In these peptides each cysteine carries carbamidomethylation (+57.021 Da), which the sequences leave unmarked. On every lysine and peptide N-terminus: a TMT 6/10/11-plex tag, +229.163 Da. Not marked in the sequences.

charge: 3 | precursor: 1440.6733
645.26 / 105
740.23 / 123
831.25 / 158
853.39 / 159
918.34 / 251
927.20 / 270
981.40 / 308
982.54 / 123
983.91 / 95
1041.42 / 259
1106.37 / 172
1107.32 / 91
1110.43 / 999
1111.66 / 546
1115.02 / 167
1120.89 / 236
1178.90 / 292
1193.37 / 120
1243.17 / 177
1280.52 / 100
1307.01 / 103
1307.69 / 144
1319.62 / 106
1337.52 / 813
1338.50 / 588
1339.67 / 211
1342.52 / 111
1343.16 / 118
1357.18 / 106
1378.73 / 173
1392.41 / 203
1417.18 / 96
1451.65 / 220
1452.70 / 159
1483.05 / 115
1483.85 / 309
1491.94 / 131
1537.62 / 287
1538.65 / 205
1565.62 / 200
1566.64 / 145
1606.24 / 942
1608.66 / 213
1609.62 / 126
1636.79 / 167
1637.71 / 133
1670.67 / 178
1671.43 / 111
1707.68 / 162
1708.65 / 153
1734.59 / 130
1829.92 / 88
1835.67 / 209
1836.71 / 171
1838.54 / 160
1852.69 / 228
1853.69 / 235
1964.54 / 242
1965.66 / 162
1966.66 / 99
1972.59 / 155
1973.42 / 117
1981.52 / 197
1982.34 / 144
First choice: MYTDIQEPMLNAAQEQFGGNPFATVGSSSTSGEGTQPSR
ID confidence: 0.99
Modified residues: only the fixed ones; Elemental formula: C180[13C]4H284N49[15N]O66S2; Calculated mass: 4318.9950 Da; Precursor mass error: +0.7 ppm; Intensity explained: 63%; Bond coverage: 23 of 38; Source protein: Ubiquilin-2 (Ubqln2, Q9QZM0); Organism: Mus musculus; Stretches of unproven order: M1-D4, P8-L10, Q16-F17, P21-F22, T24-V25, S29-T30, G32-E33, G34-Q36, P37-R39
Marked peaks: y6 = 645.26 | b4 = 740.23 | y8 = 831.25 | b5 = 853.39 | y9 = 918.34 | y19 2+ = 927.20 | b6 = 981.40 | b6 iso1 = 982.54 | y20 2+ = 983.91 | y22 2+ = 1041.42 | y11 = 1106.37 | y11 iso1 = 1107.32 | b7 = 1110.43 | y24 2+ = 1178.90 | y12 = 1193.37 | y25 2+ = 1243.17 | y13 = 1280.52 | y26 2+ = 1307.01 | y14 = 1337.52 | y27 2+ = 1342.52 | b23 2+ = 1392.41 | b10 = 1451.65 | b10 iso1 = 1452.70 | y30 2+ or b25 2+ = 1491.94 | y16 = 1537.62 | y16 iso1 = 1538.65 | b11 = 1565.62 | b11 iso1 = 1566.64 | y17 = 1608.66 | y17 iso1 = 1609.62 | b12 = 1636.79 | b12 iso1 = 1637.71 | y33 2+ = 1670.67 | b13 = 1707.68 | b13 iso1 = 1708.65 | y34 2+ = 1734.59 | b14 or y19-NH3 = 1835.67 | b33 2+ = 1838.54 | y19 = 1852.69 | y19 iso1 = 1853.69 | b36 2+ = 1981.52

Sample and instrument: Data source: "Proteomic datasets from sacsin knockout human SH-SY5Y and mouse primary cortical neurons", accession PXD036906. The sample was sourced from Mus musculus. The protein sample was treated with trypsin for digestion. Dissociation method: CID. Fragments were measured at unit resolution, so match them within 0.5 m/z.